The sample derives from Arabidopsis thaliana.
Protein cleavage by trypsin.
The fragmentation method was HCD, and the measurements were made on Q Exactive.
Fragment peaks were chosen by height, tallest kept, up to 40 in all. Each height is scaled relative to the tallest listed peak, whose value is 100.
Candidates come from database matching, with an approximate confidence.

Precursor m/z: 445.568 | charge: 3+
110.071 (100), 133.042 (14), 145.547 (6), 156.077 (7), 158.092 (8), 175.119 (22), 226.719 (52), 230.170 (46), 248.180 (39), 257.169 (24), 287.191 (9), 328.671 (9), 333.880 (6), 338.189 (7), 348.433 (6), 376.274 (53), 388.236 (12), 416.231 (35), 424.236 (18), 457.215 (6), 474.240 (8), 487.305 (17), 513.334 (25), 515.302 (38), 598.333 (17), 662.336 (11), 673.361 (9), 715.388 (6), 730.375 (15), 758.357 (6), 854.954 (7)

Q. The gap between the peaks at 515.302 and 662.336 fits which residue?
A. The residue matching the gap of 147.034 is methionine (M) with oxidation, residue mass 147.035.

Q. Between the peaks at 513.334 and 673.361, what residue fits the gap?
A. The interval measures 160.027 and matches cysteine (C) with carbamidomethylation, residue mass 160.031.

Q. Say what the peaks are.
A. 376.274 = y1+ +K(tmt) | 513.334 = y2+ +H | 257.169 = y2++ | 673.361 = y3+ +C(cam) | 287.191 = b1+ +(tmt)-G | 416.231 = b2+ +E | 515.302 = b3+ +V | 662.336 = b4+ +M(ox) | 328.671 = y3-NH3++ | 598.333 = b4-CH4SO+ | 758.357 = b5-CH4SO+ | 388.236 = a2+ | 487.305 = a3+ | 424.236 = precursor-CH4SO+++ | 110.071 = H immonium | 133.042 = C(cam) immonium | 230.170 = intact tag

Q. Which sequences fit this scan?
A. (tmt)-GEVM(ox)C(cam)HK(tmt)
Conf.: 99%

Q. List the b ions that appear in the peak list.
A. b1, b2, b3 and b4.